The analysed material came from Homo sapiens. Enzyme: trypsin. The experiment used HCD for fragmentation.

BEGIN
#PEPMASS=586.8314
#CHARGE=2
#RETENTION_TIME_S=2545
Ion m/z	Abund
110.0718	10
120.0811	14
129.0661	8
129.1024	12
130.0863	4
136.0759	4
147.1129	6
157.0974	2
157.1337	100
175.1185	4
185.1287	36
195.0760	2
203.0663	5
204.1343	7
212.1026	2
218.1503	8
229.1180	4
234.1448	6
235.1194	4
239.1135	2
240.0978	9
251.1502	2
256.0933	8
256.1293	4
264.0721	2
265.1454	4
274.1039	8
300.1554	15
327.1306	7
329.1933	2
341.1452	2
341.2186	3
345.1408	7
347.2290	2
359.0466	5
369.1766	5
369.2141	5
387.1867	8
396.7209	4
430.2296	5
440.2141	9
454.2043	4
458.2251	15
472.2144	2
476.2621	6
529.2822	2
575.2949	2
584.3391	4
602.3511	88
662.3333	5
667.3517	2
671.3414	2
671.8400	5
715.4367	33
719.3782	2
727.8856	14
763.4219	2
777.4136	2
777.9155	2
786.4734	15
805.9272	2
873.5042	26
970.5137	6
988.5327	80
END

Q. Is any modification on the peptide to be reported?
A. No, nothing to report.

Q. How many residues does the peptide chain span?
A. 12 residues.

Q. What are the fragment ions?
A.
157.1337 → a2+
602.3511 → y6+
988.5327 → y10+
185.1287 → b2+
715.4367 → y7+
873.5042 → y9+
300.1554 → b3+
786.4734 → y8+
458.2251 → b5+
129.1024 → y1-H2O+
440.2141 → b5-H2O+
387.1867 → b4+
256.0933 → int. DSA-H2O
274.1039 → int. DSA
147.1129 → y1+
970.5137 → y10-H2O+
234.1448 → y2+
430.2296 → a5+
369.2141 → int. SALP
203.0663 → int. DS
369.1766 → b4-H2O+
256.1293 → int. PSA
130.0863 → y1-NH3+
229.1180 → int. ID
584.3391 → y6-H2O+
347.2290 → y3+

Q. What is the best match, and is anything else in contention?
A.
- AIDSALPSALSK [0.99]